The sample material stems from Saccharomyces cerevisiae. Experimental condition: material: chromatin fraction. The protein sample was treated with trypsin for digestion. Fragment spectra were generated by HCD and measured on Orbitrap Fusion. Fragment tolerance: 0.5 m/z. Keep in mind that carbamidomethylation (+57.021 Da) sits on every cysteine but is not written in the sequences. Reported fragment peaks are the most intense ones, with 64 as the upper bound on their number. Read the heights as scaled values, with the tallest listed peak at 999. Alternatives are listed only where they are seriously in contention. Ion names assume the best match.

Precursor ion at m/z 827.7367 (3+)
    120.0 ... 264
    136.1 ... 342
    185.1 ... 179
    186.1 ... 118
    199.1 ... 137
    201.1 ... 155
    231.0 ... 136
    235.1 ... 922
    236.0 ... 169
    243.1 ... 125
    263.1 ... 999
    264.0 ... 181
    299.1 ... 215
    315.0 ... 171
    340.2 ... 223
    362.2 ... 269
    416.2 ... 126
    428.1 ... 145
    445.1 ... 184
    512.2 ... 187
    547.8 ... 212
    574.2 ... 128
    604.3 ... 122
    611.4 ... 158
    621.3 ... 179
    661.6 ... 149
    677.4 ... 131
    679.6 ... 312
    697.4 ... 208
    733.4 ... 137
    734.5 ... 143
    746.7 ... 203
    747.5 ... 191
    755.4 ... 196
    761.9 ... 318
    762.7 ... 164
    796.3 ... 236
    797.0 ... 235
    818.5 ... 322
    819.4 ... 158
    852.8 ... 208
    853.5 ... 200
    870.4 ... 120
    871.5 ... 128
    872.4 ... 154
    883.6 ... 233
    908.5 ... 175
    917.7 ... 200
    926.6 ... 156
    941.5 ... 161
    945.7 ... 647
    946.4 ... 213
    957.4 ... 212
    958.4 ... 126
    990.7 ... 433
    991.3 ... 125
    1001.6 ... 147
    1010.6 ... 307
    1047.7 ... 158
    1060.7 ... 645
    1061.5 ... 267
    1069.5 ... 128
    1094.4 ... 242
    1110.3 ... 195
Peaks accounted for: 340.2 y3+ +GQK[Label:13C(6)15N(2)], 512.2 y5+ +GD, 611.4 y6+ +V, 755.4 y8+ +GS, 870.4 y9+ +D, 957.4 y10+ +S, 1094.4 y11+ +H, 547.8 y11++, 604.3 y12++ +I, 697.4 y14++ +AD, 796.3 y16++ +VV, 945.7 y19++ +GQL, 1060.7 y21++ +TE, 1110.3 y22++ +V, 263.1 b2+ +DF, 362.2 b3+ +V, 574.2 b5-H2O+, 872.4 b8-H2O+, 883.6 b17-H2O++, 235.1 a2+, 120.0 Imm-F, 958.4 y10+ M+1
Rank 1: DFVTEGQLVVADIHSDGSVGDGQK[Label:13C(6)15N(2)] - 99%
Chemical formula: C99[13C]6H165N27[15N]2O40
Bond coverage: 13 of 23
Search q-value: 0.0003
Protein's organism: Saccharomyces cerevisiae
Measured neutral mass: 2480.188 Da
Residues the ladder does not order: D1-F2, T4-E5, G6-L8, A11-D12, G17-S18, G20-D21, G22-K24